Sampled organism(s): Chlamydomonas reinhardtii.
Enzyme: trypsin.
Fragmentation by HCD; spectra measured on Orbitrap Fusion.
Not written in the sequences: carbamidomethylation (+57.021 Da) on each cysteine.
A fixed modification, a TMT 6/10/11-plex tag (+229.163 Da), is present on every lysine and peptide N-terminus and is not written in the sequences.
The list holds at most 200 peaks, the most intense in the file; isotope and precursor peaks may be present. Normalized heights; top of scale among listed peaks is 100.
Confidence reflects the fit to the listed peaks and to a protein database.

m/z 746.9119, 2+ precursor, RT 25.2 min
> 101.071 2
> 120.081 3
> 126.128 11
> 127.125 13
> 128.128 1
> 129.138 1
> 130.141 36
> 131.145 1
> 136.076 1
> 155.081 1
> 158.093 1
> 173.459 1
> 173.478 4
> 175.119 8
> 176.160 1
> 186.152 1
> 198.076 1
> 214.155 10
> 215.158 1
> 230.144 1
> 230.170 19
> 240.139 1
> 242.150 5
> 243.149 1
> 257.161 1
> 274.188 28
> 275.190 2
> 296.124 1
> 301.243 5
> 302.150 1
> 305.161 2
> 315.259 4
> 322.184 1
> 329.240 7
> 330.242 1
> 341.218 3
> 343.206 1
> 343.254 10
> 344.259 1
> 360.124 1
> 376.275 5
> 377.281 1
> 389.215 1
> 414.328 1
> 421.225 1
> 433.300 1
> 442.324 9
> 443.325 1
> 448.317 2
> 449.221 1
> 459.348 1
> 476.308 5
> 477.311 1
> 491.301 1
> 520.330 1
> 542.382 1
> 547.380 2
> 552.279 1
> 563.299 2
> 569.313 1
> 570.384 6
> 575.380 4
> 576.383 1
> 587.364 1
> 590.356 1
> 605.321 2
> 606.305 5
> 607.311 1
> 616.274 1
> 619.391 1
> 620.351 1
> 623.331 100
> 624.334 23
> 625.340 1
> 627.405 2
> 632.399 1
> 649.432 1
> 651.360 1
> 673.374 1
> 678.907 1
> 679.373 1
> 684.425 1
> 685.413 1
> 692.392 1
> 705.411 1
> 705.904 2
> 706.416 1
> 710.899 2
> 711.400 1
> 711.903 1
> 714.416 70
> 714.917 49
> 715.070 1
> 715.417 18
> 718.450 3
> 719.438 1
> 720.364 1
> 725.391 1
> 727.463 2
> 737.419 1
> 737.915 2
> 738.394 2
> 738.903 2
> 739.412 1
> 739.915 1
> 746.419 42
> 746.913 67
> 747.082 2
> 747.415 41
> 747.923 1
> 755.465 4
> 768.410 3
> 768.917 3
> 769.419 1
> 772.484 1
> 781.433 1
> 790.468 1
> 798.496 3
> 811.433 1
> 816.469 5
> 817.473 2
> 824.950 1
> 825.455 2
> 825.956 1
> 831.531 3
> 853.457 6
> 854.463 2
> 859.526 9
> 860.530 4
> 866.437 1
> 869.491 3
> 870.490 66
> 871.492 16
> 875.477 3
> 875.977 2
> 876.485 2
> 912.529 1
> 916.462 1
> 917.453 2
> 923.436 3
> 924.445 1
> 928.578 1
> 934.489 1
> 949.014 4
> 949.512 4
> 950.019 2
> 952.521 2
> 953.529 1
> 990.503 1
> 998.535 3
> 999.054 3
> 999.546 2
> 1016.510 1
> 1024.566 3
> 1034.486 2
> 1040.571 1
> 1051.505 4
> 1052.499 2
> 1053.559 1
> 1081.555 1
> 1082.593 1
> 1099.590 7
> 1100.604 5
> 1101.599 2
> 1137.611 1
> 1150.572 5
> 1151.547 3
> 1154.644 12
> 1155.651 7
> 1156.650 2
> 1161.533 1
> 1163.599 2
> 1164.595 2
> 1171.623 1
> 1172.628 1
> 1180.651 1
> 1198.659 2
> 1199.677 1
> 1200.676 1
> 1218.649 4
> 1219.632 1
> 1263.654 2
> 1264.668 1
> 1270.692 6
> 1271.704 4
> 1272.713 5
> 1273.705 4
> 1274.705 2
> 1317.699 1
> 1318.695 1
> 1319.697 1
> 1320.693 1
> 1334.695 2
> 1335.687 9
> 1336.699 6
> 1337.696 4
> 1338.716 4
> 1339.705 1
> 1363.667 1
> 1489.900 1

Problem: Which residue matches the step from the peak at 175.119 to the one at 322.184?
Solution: Here the gap is 147.065, a match for phenylalanine (F) with its residue mass of 147.068.

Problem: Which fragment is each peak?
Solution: 101.071 [immonium Q], 120.081 [immonium F], 126.128 [reporter ion], 127.125 [reporter ion], 128.128 [reporter ion], 129.138 [reporter ion], 130.141 [reporter ion], 131.145 [reporter ion], 155.081 [int(PG)], 158.093 [y1-NH3], 175.119 [y1], 230.170 [cleaved tag], 302.150 [int(PGF)], 305.161 [y2-NH3], 315.259 [a1], 322.184 [y2], 343.254 [b1], 344.259 [b1 M+1], 414.328 [a2], 442.324 [b2], 443.325 [b2 M+1], 449.221 [int(PGFF)], 542.382 [a3], 570.384 [b3], 606.305 [y5-NH3], 607.311 [y5-NH3 M+1], 623.331 [y5], 624.334 [y5 M+1], 625.340 [y5 M+2], 627.405 [b4], 684.425 [b5], 727.463 [a6], 737.915 [parent-H2O++], 738.394 [parent-NH3++], 738.903 [parent-NH3++ M+1], 746.913 [parent++], 747.415 [parent++ M+1], 747.923 [parent++ M+2], 755.465 [b6], 853.457 [b7-NH3], 854.463 [b7-NH3 M+1], 870.490 [b7], 871.492 [b7 M+1], 923.436 [y9], 924.445 [y9 M+1], 1024.566 [b9], 1034.486 [y10-NH3], 1051.505 [y10], 1052.499 [y10 M+1], 1150.572 [y11], 1171.623 [b10], 1172.628 [b10 M+1], 1318.695 [b11], 1319.697 [b11 M+1], 1320.693 [b11 M+2]

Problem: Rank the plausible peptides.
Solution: LVQGGADPGFFR, probability 0.99

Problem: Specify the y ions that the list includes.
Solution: y1, y2, y5, y9, y10 and y11.

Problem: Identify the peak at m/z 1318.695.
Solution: The m/z 1318.695 peak is b11, meaning the first 11 residues (LVQGGADPGFF), charge 1+.

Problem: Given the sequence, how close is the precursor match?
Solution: The m/z calculates to 746.9091, so the error is +3.7 ppm.